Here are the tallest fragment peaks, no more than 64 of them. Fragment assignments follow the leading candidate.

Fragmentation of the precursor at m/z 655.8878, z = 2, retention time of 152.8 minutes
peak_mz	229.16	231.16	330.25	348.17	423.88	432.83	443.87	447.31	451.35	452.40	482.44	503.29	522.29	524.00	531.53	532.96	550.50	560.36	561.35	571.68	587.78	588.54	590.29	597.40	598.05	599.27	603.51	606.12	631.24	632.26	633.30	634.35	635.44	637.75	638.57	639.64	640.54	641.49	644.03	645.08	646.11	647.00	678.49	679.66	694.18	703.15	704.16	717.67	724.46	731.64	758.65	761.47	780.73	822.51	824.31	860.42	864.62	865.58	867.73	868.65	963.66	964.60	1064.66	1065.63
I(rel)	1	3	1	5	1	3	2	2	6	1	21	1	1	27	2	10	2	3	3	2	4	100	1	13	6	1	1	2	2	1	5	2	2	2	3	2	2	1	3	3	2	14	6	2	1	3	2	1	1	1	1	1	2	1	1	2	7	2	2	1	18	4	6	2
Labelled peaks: 348.17 (y3), 447.31 (y4), 633.30 (y5), 678.49 (b3), 864.62 (b4), 963.66 (b5), 1064.66 (b6), 647.00 (precursor-H2O++), 634.35 (y5 isotope), 679.66 (b3 isotope), 865.58 (b4 isotope), 964.60 (b5 isotope), 1065.63 (b6 isotope)
Suggested sequence: [TMTpro]-LLFWVTEV (99%)
Mods: a TMTpro tag on the N-terminus; Formula: C59[13C]7H100N10[15N]2O15; Calculated mass: 1309.7607 Da; Precursor mass error: +0.3 ppm; Backbone bonds with an ion: 4 of 7; Protein: Nucleoporin Nup37 (NUP37, Q8NFH4); Protein positions: 319-326; Protein's organism: Homo sapiens; Residues whose order the peaks leave open: L1-F3, E7-V8

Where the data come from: Organism of origin: Homo sapiens. Sample details: strain: HEK293T; material: cultured cells; extract: AHA-labelled newly synthesized proteins, streptavidin enrichment. Proteins were digested with trypsin. Precursors were fragmented using CID; instrument: Orbitrap Fusion Lumos. MS2 resolution: low (0.5 m/z tolerance).